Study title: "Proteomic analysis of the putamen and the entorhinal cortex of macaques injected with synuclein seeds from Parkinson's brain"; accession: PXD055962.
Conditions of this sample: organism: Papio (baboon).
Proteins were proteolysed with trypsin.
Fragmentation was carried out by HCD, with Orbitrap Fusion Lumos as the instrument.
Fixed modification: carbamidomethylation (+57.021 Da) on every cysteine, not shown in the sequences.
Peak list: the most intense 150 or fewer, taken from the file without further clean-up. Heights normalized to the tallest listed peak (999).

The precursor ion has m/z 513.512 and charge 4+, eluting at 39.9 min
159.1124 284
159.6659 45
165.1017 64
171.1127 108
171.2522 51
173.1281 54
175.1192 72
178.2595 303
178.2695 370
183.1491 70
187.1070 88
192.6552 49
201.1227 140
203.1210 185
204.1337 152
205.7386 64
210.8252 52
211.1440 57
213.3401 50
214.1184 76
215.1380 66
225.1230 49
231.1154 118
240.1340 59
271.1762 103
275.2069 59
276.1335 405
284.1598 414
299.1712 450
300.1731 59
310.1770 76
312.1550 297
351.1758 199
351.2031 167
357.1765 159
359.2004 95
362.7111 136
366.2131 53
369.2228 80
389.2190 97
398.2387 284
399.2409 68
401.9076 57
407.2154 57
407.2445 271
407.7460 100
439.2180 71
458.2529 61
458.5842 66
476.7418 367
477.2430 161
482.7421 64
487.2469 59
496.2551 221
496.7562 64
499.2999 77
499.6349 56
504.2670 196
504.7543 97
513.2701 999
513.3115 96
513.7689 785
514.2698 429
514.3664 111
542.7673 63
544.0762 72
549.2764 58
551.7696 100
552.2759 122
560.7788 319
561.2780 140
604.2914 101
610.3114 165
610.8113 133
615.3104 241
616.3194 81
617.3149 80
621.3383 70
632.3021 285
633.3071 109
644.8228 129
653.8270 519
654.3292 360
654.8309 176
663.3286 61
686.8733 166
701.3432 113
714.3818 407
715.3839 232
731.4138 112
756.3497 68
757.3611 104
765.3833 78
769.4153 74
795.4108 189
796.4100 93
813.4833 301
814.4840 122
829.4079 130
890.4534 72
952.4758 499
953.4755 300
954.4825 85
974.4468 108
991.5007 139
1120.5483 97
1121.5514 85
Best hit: FQIQDISVETEDNKEKK (high, 99%)
Modifications: none
Calculated monoisotopic mass: 2050.0219 Da
Explained intensity: 29%
Stretches of unproven order: Q4-D5, E11-E15
Peak assignments:
- 653.8270: y11^2+
- 952.4758: y16^2+
- 276.1335: b2
- 476.7418: y16^4+
- 654.3292: y11^2+ isotope
- 560.7788: y9^2+
- 632.3021: b5
- 496.2551: y8^2+
- 654.8309: y11^2+ 2nd isotope
- 610.3114: y10^2+
- 357.1765: int. IQD
- 561.2780: y9^2+ isotope
- 991.5007: y8
- 610.8113: y10^2+ isotope
- 644.8228: y11-18^2+
- 552.2759: y9-18^2+ isotope
- 633.3071: b5 isotope
- 551.7696: y9-18^2+
- 389.2190: b3
- 1120.5483: y9
- 1121.5514: y9 isotope
- 890.4534: y7
- 496.7562: y8^2+ isotope
- 487.2469: y8-18^2+
- 275.2069: y2
- 407.2154: y10^3+